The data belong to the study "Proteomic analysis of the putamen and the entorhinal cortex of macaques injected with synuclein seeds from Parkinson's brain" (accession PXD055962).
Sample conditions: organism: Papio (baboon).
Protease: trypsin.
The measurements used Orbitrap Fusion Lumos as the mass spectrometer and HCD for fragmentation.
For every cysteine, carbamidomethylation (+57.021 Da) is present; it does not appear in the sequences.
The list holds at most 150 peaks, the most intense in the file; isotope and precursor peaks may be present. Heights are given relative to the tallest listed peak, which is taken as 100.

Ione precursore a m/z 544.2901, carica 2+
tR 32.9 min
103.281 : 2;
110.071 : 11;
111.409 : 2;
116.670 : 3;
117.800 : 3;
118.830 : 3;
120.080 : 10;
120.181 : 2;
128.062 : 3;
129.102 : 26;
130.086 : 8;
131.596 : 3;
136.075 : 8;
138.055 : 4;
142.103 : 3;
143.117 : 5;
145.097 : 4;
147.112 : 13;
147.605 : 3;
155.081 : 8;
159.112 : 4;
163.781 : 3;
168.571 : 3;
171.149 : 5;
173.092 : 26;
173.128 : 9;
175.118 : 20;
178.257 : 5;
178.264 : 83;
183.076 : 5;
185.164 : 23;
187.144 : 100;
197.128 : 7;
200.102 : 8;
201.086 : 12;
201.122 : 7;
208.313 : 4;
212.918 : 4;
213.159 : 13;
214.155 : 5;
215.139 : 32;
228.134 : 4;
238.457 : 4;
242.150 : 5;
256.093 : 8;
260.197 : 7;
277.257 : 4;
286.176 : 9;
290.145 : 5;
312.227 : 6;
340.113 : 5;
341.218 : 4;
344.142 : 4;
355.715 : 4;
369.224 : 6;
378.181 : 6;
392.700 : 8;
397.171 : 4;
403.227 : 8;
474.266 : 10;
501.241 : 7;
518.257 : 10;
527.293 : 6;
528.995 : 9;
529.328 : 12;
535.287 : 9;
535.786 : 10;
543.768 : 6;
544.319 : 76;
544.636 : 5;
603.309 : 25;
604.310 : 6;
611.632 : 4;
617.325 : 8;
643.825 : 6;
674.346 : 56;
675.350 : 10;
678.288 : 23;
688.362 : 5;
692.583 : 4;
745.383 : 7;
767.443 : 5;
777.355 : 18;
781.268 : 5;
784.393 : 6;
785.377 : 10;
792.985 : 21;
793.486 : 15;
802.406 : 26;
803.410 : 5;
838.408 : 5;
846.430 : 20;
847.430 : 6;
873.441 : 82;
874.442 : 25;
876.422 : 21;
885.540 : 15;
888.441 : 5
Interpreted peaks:
173.092 internal AE-CO
175.118 y1
183.076 internal AE-H2O
187.144 a2
197.128 b2-H2O
200.102 internal AQ
201.086 internal AE
215.139 b2
286.176 b3
290.145 y2
392.700 y7-H2O^2+
403.227 y3
474.266 y4
535.287 parent-H2O^2+
535.786 parent-H2O^2+ 13C
603.309 y5
604.310 y5 13C
674.346 y6
675.350 y6 13C
784.393 y7-H2O
785.377 y7-NH3
802.406 y7
803.410 y7 13C
873.441 y8
874.442 y8 13C
Plausible peptides:
1) TLAQAEALDR (confident, 99%)
Mods: none | Chemical formula: C45H78N14O17 | Monoisotopic mass: 1086.5669 Da | Error: -1.2 ppm | Matched intensity: 43% | Cleavages seen: 8 of 9 | Order taken from the database: T1-L2